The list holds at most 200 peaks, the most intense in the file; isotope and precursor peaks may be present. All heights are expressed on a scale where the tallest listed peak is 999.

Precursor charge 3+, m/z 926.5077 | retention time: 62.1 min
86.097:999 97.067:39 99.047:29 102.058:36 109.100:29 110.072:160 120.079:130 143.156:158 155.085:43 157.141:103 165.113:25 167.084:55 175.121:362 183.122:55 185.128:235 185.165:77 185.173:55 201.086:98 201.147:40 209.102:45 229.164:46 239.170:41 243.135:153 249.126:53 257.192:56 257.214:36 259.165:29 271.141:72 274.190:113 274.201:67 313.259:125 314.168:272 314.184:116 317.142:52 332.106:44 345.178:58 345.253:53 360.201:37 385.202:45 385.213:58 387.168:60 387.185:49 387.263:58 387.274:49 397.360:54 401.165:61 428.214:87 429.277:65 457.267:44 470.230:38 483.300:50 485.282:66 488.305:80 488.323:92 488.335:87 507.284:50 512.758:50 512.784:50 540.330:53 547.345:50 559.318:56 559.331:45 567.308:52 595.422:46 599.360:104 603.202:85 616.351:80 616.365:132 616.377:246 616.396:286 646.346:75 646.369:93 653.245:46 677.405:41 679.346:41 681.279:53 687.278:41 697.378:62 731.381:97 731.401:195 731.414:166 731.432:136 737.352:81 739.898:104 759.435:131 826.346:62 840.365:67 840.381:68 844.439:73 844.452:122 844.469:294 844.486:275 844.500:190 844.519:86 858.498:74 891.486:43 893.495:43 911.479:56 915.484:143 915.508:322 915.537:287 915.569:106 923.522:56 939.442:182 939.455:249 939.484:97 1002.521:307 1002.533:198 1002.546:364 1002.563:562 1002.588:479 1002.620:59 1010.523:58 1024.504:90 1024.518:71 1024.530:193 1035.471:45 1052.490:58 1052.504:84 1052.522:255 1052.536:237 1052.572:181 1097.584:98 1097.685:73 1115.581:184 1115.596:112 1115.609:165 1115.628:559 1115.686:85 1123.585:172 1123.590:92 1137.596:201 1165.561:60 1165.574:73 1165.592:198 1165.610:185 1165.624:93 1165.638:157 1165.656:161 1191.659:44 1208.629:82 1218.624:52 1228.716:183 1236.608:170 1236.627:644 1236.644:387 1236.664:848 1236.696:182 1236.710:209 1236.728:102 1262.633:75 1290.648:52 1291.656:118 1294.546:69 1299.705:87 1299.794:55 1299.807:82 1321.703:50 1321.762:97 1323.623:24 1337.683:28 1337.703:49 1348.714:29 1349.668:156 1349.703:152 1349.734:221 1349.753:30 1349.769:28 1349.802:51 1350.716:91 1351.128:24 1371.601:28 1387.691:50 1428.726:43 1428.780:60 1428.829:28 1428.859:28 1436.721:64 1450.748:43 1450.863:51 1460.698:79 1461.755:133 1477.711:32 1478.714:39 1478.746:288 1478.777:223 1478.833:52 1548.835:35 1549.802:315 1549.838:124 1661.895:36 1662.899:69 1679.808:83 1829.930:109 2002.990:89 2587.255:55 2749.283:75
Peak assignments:
- imm L/I, 86.097
- b11, 1236.664
- y9, 1002.563
- y10, 1115.628
- y1, 175.121
- y8, 915.537
- y7, 844.486
- b8, 939.455
- y5, 616.377
- b9, 1052.536
- b13, 1478.777
- b12, 1349.734
- y6, 731.401
- y11, 1228.716
- b13-NH3, 1461.755
- b14, 1549.838
- y2, 274.190
- b13++, 739.898
- y5-NH3, 599.360
- b13-NH3++, 731.381
- b10, 1165.624
- y4, 488.323
- internal ALDQ, 428.214
- a2, 185.165
- b15, 1662.899
- b17-NH3++, 923.522
- internal SALD, 387.185
- y3, 387.274
- b6-NH3, 679.346
- b8++, 470.230
- y13, 1428.829
Candidate sequences: {"LVDDRPENLLALEAILSALDQTLVR": 0.99}
Precursor error: -11.6 ppm
Matched intensity: 29%
Precursor neutral mass: 2776.501 Da

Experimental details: Sample source (organism): Streptomyces globisporus. Recorded for this sample: material: mycelium; setting: rhizosphere isolate of wild medicinal plants; medium: ISP-4 broth; time: 3 days growth; extract: intracellular proteins, tryptic digest. Digestion was done with trypsin. Mass spectrometer used: TripleTOF 5600.